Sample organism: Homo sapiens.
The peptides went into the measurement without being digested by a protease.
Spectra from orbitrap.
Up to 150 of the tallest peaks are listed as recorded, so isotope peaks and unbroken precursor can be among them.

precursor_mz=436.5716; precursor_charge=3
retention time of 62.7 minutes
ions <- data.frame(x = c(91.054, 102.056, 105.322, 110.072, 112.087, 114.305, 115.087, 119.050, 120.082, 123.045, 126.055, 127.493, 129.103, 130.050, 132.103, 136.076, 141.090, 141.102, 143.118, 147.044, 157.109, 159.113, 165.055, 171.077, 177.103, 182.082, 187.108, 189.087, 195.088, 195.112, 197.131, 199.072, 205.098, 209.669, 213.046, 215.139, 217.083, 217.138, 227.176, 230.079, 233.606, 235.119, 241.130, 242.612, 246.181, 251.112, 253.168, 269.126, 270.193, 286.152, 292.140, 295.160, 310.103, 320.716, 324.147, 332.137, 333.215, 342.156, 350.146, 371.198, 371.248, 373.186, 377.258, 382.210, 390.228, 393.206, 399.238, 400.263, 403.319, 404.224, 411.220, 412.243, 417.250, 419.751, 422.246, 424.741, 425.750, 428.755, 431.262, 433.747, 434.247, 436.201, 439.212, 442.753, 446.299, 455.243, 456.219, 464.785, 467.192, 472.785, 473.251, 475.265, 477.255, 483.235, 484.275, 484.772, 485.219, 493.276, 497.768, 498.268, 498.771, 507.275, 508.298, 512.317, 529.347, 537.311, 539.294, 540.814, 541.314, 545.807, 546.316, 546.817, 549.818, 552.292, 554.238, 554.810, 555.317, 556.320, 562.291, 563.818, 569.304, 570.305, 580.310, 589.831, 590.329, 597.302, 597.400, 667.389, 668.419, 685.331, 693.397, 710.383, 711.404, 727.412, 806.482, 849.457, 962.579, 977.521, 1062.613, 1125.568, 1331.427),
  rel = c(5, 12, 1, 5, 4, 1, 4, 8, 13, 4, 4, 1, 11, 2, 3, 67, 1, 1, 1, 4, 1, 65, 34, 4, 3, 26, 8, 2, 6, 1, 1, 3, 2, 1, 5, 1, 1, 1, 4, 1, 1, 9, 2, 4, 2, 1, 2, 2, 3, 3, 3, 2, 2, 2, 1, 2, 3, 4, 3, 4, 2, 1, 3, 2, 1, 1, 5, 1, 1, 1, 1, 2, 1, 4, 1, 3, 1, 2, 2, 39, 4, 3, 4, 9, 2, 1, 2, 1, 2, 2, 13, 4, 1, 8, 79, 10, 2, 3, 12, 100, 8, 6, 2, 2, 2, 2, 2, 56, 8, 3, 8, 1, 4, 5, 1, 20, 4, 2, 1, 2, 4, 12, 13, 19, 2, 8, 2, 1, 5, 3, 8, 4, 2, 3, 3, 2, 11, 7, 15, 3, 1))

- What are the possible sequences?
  {"ESERLLRELY": "99%"}

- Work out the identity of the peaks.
  102.056 (a1), 112.087 (immonium R-NH3), 136.076 (immonium Y), 182.082 (y1), 189.087 (a2), 199.072 (b2-H2O), 217.083 (b2), 227.176 (int. LL), 242.612 (b4-H2O²⁺), 270.193 (int. RL), 286.152 (int. ER), 373.186 (int. SER), 399.238 (int. ERL), 433.747 (b7-H2O²⁺), 434.247 (b7-H2O²⁺+i), 442.753 (b7²⁺), 472.785 (y7-H2O²⁺), 498.268 (b8-H2O²⁺), 498.771 (b8-H2O²⁺+i), 507.275 (b8²⁺), 537.311 (y8-H2O²⁺), 546.316 (y8²⁺), 546.817 (y8²⁺+i), 554.810 (b9-H2O²⁺), 555.317 (b9-H2O²⁺+i), 563.818 (b9²⁺), 580.310 (y4), 589.831 (y9²⁺), 590.329 (y9²⁺+i), 597.302 (b5-H2O), 693.397 (y5), 710.383 (b6-H2O), 806.482 (y6), 962.579 (y7)

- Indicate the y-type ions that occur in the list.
  y1, y4, y5, y6, y7, y8 and y9.

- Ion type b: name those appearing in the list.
  b2, b7, b8 and b9.

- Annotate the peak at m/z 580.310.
  The peak at m/z 580.310 comes from y4, that is, the last 4 residues (RELY), charge 1+.

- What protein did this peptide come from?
  Asparagine synthetase [glutamine-hydrolyzing] (ASNS, P08243), residues 389 to 398.